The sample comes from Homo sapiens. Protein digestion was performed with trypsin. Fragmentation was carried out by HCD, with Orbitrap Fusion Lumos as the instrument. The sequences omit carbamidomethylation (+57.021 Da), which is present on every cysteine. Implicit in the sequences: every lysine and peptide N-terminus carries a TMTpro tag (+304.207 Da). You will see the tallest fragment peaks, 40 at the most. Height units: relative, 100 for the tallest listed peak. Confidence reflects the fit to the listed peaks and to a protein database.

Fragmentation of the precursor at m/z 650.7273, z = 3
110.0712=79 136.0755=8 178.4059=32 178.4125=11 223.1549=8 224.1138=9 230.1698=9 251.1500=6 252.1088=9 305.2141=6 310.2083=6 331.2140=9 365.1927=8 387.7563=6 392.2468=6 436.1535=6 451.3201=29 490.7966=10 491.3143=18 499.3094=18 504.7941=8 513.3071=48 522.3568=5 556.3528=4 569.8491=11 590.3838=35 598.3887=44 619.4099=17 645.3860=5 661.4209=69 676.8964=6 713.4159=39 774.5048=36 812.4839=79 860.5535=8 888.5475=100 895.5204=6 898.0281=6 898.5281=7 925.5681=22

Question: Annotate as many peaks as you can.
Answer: 451.3201 (y1), 598.3887 (y2), 713.4159 (y3), 812.4839 (y4), 925.5681 (y5), 645.3860 (y8++), 392.2468 (b1), 491.3143 (b2), 590.3838 (b3), 661.4209 (b4), 774.5048 (b5), 888.5475 (b6), 513.3071 (b7++), 569.8491 (b8++), 676.8964 (b10++), 504.7941 (b7-NH3++), 860.5535 (a6), 223.1549 (int(HI-CO)), 224.1138 (int(NH-CO)), 251.1500 (int(HI)), 252.1088 (int(NH)), 365.1927 (int(INH)), 110.0712 (immonium H), 305.2141 (intact tag)

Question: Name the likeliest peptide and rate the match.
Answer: SVVAINHIVDFK (confidence 99%)

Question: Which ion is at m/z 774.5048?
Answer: m/z 774.5048 is assigned as b5, that is, the first 5 residues (SVVAI), charge 1+.

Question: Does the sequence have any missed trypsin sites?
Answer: None were missed.

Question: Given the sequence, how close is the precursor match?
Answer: From the calculated m/z, 650.7271, an error of +0.3 ppm follows.